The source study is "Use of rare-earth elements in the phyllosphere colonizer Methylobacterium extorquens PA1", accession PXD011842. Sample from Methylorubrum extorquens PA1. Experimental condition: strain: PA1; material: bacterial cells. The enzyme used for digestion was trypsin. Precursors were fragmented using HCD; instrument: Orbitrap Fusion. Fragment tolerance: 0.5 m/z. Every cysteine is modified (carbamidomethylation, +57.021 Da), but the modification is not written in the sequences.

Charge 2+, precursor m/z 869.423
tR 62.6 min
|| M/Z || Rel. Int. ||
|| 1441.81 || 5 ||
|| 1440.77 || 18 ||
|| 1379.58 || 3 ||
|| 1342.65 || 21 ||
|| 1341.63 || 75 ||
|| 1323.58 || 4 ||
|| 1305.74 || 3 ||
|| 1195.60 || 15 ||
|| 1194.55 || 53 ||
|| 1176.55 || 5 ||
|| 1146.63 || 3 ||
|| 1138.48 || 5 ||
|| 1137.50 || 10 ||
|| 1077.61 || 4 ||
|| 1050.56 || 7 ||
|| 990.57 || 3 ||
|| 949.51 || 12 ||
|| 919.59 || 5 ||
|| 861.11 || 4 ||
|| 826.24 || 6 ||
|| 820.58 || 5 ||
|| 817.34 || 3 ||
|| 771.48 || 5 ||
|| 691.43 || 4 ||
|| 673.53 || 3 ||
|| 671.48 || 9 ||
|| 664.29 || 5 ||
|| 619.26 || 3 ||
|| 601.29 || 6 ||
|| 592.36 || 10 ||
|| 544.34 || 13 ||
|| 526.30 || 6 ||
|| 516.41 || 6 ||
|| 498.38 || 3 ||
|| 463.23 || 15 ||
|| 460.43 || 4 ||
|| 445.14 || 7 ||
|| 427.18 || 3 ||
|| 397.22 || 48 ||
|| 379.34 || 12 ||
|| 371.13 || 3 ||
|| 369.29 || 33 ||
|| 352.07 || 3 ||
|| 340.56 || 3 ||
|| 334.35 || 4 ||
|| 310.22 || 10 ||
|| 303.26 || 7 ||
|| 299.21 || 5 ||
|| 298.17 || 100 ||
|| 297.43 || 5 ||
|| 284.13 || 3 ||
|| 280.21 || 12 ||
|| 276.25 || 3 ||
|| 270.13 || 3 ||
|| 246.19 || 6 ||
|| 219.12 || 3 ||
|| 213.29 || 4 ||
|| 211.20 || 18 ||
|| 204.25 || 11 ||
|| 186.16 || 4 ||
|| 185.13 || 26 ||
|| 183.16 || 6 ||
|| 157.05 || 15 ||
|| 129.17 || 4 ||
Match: SPLVFGSTEEVECVGK
Conf.: 99%
PTMs: only the fixed ones
Molecular formula: C75H120N18O27S
Calculated monoisotopic mass: 1736.8291 Da
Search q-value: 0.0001
Protein match: Fructose-1,6-bisphosphatase class 1 (fbp, A9W1C8)
Residues: 310-325
Peak assignments: 204.25 = y2+; 303.26 = y3+; 463.23 = y4+; 592.36 = y5+; 691.43 = y6+; 949.51 = y8+; 1050.56 = y9+; 1137.50 = y10+; 1194.55 = y11+; 1341.63 = y12+; 671.48 = y12++; 1440.77 = y13+; 185.13 = b2+; 298.17 = b3+; 397.22 = b4+; 544.34 = b5+; 601.29 = b6+; 1146.63 = b11+; 129.17 = y1-H2O+; 1176.55 = y11-H2O+; 1323.58 = y12-H2O+; 280.21 = b3-H2O+; 379.34 = b4-H2O+; 526.30 = b5-H2O+; 771.48 = b8-H2O+; 157.05 = a2+; 270.13 = a3+; 369.29 = a4+; 516.41 = a5+; 1138.48 = y10+ M+1; 1195.60 = y11+ M+1; 1342.65 = y12+ M+1; 1441.81 = y13+ M+1